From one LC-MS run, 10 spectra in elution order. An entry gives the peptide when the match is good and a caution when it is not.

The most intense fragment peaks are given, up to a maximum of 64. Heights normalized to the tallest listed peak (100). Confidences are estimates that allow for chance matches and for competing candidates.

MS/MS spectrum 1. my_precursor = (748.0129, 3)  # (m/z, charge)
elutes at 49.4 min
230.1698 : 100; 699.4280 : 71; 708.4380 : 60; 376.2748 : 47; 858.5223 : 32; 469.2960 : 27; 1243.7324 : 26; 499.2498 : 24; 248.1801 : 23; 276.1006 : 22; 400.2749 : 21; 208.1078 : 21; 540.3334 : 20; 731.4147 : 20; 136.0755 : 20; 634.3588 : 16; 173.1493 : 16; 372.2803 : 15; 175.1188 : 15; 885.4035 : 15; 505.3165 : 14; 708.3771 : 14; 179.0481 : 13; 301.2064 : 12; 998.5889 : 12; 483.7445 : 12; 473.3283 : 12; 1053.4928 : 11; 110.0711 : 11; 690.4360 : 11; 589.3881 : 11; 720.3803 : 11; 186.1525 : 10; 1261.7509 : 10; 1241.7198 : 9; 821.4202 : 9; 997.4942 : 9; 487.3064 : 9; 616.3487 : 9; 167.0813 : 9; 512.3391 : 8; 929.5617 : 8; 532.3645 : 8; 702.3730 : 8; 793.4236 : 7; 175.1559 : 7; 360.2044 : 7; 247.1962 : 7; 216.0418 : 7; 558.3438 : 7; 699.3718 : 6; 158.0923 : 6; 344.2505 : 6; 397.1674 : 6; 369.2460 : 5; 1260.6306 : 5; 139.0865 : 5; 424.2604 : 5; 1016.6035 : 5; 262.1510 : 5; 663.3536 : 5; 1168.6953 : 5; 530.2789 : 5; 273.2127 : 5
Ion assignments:
136.0755,Imm-Y
230.1698,cleaved tag
360.2044,b4++
376.2748,y1
487.3064,y2-H2O
505.3165,y2
616.3487,y3-H2O
634.3588,y3
702.3730,b4-NH3
731.4147,y4
Top hit: (+229.16)-RFGEYNSNM(+15.99)S(+79.97)PEEK(+229.16) - 60%; alternatively (+229.16)-RFGEY(+79.97)NSNM(+15.99)SPEEK(+229.16) - 20%; alternatively (+229.16)-RFGEYNS(+79.97)NM(+15.99)SPEEK(+229.16) - 15%
The fragments leave the site open.

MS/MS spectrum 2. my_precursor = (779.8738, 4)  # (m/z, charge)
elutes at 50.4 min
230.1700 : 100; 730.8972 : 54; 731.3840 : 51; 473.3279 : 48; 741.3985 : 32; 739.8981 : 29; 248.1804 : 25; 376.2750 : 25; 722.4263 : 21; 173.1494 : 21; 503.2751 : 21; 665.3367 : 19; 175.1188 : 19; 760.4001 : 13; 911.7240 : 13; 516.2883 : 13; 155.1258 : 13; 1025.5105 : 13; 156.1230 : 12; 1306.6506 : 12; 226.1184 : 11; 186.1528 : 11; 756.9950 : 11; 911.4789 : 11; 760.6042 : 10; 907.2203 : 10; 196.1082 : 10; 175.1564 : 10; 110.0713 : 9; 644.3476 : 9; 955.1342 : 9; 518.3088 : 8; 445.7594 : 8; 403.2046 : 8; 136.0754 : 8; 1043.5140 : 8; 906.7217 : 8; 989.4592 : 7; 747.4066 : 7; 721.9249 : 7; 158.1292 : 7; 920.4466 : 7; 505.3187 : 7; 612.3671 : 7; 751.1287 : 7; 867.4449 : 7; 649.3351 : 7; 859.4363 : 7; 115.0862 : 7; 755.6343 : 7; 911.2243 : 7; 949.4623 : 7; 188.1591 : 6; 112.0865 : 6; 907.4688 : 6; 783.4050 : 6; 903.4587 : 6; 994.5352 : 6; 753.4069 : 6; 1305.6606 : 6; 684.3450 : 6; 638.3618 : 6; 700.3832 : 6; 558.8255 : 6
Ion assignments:
112.0865,Imm-R-NH3
175.1188,y1
230.1700,cleaved tag
403.2046,y3
445.7594,b4++
503.2751,b5++
516.2883,y4
644.3476,y5
665.3367,b11+++
684.3450,b12+++
741.3985,y6
867.4449,y8-H3PO4
1025.5105,y10-H3PO4
Top hit: (+229.16)-GMK(+229.16)DDK(+229.16)EEEEDGTGS(+79.97)PQLNNR - 95%

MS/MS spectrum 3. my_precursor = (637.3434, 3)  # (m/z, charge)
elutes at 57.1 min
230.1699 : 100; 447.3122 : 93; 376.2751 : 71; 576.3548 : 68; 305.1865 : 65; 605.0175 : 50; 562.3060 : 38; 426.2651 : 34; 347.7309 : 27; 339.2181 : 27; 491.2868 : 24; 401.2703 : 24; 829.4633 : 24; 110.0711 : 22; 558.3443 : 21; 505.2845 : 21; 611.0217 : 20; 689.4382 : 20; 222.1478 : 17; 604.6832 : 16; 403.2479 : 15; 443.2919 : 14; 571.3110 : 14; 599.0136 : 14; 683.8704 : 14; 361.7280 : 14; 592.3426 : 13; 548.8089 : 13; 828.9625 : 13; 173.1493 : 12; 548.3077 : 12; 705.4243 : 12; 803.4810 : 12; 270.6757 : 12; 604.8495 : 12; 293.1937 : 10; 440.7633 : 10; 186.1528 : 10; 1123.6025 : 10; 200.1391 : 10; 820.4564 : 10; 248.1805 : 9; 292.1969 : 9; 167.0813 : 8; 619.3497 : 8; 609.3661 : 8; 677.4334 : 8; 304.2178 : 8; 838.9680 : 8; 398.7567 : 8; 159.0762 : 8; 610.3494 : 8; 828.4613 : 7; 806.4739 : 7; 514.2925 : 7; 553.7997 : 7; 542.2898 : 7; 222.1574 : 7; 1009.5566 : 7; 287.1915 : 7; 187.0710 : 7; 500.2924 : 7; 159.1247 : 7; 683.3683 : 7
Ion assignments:
159.0762,internal TG
187.0710,internal GE
222.1478,b2++
230.1699,cleaved tag
270.6757,b3++
287.1915,b1
305.1865,b4-H3PO4++
361.7280,b5-H3PO4++
376.2751,y1
426.2651,b2-NH3
440.7633,b7-H3PO4++
443.2919,b2
447.3122,y2
505.2845,b8-H3PO4++
558.3443,y3-H2O
562.3060,b9-H3PO4++
576.3548,y3
604.6832,prec-H3PO4+++
609.3661,b4-H3PO4
683.3683,b11-H3PO4++
689.4382,y4
803.4810,y5
1009.5566,b8-H3PO4
1123.6025,b9-H3PO4
Top hit: (+229.16)-GRPS(+79.97)LTGENLEAK(+229.16) - 98%

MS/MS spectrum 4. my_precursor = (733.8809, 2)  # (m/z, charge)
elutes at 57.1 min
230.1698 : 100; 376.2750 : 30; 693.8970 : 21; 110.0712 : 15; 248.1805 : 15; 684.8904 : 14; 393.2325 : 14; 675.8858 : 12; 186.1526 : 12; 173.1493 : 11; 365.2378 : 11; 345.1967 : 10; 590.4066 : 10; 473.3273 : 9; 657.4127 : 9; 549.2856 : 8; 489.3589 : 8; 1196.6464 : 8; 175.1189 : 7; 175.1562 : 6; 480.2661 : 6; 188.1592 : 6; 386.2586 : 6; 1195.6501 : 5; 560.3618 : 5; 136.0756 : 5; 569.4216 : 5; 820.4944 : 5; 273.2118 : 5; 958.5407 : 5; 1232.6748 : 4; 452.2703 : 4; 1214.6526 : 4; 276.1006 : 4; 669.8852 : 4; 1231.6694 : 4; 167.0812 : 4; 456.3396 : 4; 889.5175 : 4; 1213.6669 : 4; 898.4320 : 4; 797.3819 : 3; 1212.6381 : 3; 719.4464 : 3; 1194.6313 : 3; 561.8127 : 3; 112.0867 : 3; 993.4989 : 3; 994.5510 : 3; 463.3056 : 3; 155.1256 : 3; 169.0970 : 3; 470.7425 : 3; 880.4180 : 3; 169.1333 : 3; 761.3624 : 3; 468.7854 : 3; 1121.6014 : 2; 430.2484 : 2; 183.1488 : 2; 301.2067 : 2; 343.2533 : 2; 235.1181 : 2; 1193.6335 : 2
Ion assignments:
136.0756,Imm-Y
230.1698,cleaved tag
365.2378,a1
376.2750,y1
393.2325,b1
452.2703,a2
480.2661,b2
489.3589,y2
549.2856,b3-H3PO4
590.4066,y3
684.8904,prec-H3PO4++
719.4464,y4
820.4944,y5
880.4180,b6-H3PO4
889.5175,y6-H3PO4
993.4989,b7-H3PO4
Top hit: (+229.16)-YSS(+79.97)TETLK(+229.16) - 98%

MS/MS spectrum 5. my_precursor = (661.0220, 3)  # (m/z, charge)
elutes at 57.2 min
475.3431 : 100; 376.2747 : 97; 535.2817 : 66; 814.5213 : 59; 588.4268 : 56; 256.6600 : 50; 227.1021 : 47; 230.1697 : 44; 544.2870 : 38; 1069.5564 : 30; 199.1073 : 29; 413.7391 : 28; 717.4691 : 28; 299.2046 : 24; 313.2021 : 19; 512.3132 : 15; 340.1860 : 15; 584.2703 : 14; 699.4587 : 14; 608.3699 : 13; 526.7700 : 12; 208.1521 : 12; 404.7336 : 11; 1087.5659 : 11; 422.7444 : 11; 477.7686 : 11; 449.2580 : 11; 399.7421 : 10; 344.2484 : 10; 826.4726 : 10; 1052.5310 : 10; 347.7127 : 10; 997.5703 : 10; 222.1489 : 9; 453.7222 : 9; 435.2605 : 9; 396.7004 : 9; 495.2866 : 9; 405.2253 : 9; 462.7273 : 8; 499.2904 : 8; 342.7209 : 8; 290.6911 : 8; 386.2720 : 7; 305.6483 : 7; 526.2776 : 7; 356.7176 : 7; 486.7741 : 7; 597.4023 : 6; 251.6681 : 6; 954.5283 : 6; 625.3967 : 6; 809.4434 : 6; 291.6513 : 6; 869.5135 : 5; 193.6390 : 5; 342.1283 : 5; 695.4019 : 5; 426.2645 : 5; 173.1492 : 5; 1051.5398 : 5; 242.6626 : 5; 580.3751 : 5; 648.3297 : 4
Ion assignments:
193.6390,b1++
199.1073,internal PE-CO
222.1489,b2++
227.1021,internal PE
230.1697,cleaved tag
256.6600,b3-H3PO4++
305.6483,b3++
313.2021,b4-H3PO4++
340.1860,internal PEI
342.1283,internal DPE
356.7176,b5-H3PO4++
376.2747,y1
386.2720,b1
396.7004,b5-H2O++
413.7391,b6-H3PO4++
426.2645,b2-NH3
449.2580,b7-H3PO4++
453.7222,b6-H2O++
462.7273,b6++
475.3431,y2
477.7686,b8-H3PO4++
512.3132,b3-H3PO4
535.2817,b9-H3PO4++
584.2703,b9++
588.4268,y3
625.3967,b4-H3PO4
648.3297,b11-H3PO4++
699.4587,y4-H2O
717.4691,y4
814.5213,y5
826.4726,b6-H3PO4
954.5283,b8-H3PO4
1069.5564,b9-H3PO4
Top hit: (+229.16)-RGS(+79.97)LSNAGDPEIVK(+229.16) - 99%

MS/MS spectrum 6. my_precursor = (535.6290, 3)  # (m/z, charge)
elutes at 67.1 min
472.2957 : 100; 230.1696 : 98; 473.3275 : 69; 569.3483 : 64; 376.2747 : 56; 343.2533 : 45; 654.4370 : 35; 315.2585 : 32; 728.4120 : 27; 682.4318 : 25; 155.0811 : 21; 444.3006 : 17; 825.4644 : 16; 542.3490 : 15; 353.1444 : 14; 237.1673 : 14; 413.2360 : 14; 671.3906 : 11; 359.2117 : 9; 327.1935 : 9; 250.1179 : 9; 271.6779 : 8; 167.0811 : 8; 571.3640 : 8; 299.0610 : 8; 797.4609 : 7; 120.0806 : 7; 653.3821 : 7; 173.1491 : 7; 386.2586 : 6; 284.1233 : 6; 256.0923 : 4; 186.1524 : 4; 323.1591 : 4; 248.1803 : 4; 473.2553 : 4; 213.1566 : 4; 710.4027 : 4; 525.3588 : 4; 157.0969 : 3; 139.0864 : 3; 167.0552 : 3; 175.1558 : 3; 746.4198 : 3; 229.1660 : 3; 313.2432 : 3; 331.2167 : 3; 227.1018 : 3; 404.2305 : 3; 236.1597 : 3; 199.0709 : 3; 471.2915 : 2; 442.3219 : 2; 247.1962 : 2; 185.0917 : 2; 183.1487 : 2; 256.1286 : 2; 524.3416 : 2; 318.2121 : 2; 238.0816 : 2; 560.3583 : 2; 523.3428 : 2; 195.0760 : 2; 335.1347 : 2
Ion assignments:
155.0811,internal PG
227.1018,internal EP
230.1696,cleaved tag
237.1673,y2++
271.6779,y3-H3PO4++
284.1233,internal PGE
315.2585,a1
343.2533,b1
376.2747,y1
413.2360,y6-H3PO4++
444.3006,a2
472.2957,b2
473.3275,y2
542.3490,y3-H3PO4
569.3483,b3
654.4370,a4
671.3906,y4-H3PO4
682.4318,b4
728.4120,y5-H3PO4
825.4644,y6-H3PO4
Top hit: (+229.16)-IEPIPGES(+79.97)PK(+229.16) - 99%

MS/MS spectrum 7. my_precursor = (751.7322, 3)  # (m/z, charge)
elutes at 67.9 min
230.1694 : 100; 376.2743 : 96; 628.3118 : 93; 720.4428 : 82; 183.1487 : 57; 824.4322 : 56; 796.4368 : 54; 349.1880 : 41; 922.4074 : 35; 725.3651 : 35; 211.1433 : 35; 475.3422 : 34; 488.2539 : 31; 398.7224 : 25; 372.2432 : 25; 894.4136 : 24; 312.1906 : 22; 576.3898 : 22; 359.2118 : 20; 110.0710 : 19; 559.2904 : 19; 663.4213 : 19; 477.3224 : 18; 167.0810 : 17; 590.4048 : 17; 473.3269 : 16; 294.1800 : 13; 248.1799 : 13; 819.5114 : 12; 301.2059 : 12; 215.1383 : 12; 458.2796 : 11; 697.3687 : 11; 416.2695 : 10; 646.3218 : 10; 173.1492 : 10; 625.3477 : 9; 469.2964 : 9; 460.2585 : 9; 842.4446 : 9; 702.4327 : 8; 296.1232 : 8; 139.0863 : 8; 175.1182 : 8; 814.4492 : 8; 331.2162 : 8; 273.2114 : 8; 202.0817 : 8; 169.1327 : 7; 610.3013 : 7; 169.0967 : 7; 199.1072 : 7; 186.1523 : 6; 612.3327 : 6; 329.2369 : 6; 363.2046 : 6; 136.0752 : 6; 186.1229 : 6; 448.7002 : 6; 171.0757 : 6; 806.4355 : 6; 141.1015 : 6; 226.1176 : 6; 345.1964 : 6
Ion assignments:
183.1487,internal PL-CO
202.0817,internal SN
211.1433,internal PL
215.1383,internal LT
230.1694,cleaved tag
294.1800,internal PVP
312.1906,internal PLT
331.2162,a1
359.2118,b1
376.2743,y1
458.2796,y7-H2O++
460.2585,a2
475.3422,y2
488.2539,b2
559.2904,b3
576.3898,y3
612.3327,internal PLTSNV
628.3118,b4-H3PO4
663.4213,y4
702.4327,y5-H2O
720.4428,y5
725.3651,b5-H3PO4
819.5114,y6
824.4322,b6-H3PO4
894.4136,a6
922.4074,b6
Top hit: (+229.16)-EEAS(+79.97)PVPLTSNVGSTVK(+229.16) - 90%; alternatively (+229.16)-EEASPVPLT(+79.97)SNVGSTVK(+229.16) - 5%
The fragments leave the site open.

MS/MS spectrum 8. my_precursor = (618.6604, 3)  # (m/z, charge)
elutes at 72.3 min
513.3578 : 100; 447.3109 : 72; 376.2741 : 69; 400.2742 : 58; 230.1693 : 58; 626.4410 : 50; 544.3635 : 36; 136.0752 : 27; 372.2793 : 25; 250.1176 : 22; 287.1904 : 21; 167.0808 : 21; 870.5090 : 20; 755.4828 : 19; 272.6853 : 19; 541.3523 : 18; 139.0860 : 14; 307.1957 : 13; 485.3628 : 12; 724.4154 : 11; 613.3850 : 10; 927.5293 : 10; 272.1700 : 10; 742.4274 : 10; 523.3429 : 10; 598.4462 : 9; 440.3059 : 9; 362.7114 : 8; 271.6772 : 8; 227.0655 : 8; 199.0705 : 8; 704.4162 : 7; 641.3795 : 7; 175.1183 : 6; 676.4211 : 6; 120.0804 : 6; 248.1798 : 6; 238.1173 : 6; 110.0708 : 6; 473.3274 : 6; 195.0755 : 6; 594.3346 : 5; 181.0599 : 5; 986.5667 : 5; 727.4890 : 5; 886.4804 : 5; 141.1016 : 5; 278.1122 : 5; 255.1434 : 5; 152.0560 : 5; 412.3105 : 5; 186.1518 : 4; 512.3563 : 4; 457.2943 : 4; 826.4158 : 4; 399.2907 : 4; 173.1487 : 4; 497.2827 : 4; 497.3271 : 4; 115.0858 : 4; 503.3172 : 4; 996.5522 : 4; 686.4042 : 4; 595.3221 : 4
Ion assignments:
230.1693,cleaved tag
272.6853,y3++
287.1904,b1
307.1957,y4-H3PO4++
372.2793,a2
376.2741,y1
400.2742,b2
447.3109,y2
485.3628,a3
513.3578,b3
544.3635,y3
598.4462,a4
613.3850,y4-H3PO4
626.4410,b4
727.4890,a5
742.4274,y5-H3PO4
755.4828,b5
870.5090,b6
886.4804,y7-H3PO4
927.5293,b7
996.5522,b8-H2O
Top hit: (+229.16)-GILLEDGSES(+79.97)PAK(+229.16) - 98%

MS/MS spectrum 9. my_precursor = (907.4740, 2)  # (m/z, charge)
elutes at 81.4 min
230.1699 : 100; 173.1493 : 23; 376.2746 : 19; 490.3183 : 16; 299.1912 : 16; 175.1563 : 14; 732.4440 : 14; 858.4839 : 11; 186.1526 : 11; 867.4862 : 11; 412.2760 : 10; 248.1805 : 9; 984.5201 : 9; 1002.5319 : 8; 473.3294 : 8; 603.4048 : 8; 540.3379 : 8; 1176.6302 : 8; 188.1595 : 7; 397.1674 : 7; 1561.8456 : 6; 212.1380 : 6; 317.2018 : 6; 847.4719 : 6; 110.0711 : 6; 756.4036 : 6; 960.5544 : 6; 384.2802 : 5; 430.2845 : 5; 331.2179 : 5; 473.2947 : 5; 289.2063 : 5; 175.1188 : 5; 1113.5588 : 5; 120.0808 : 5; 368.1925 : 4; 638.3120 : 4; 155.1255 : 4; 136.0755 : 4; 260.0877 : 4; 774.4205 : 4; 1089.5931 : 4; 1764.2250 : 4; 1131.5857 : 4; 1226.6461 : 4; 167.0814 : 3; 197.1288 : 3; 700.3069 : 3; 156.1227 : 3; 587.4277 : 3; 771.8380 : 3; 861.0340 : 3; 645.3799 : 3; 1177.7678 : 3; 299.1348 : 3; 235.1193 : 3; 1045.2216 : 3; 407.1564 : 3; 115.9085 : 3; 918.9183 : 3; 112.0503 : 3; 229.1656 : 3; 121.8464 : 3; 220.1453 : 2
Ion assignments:
230.1699,cleaved tag
376.2746,y1
397.1674,b1
412.2760,b2-H3PO4
473.2947,y2-NH3
490.3183,y2
540.3379,b3-H3PO4
603.4048,y3
638.3120,b3
732.4440,y4
756.4036,b5-H3PO4
847.4719,y5
858.4839,prec-H3PO4++
960.5544,y6
984.5201,b7-H3PO4
1089.5931,y7
1113.5588,b8-H3PO4
1176.6302,y8
1226.6461,b9-H3PO4
Top hit: (+229.16)-S(+79.97)LQSELDEINK(+229.16) - 99%

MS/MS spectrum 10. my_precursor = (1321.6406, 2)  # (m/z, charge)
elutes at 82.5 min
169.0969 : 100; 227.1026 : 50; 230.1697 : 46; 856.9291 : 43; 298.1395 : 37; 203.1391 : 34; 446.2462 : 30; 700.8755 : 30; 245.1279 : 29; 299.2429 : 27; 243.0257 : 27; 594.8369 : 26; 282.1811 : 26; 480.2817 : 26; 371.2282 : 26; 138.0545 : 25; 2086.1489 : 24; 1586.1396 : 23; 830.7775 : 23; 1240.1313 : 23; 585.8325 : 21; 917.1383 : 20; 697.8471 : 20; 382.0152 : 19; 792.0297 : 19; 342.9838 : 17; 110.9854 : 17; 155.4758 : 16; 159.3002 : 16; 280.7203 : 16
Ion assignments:
203.1391,y2
230.1697,cleaved tag
371.2282,y4
446.2462,b2
700.8755,b10-H3PO4++
Top hit: (+229.16)-TDK(+229.16)S(+79.97)SASAPDVDDPEAFPALA - 25%; alternatively (+229.16)-TDK(+229.16)SS(+79.97)ASAPDVDDPEAFPALA - 20%; alternatively (+229.16)-TDK(+229.16)SSAS(+79.97)APDVDDPEAFPALA - 15%; alternatively something else - 40%
The fragments leave the site open.

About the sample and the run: Source organism: Homo sapiens. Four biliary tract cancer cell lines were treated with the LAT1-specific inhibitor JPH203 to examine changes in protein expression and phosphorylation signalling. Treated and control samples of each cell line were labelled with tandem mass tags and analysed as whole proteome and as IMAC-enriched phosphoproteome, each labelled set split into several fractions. Protease for the digest: trypsin. MS instrument: Q Exactive.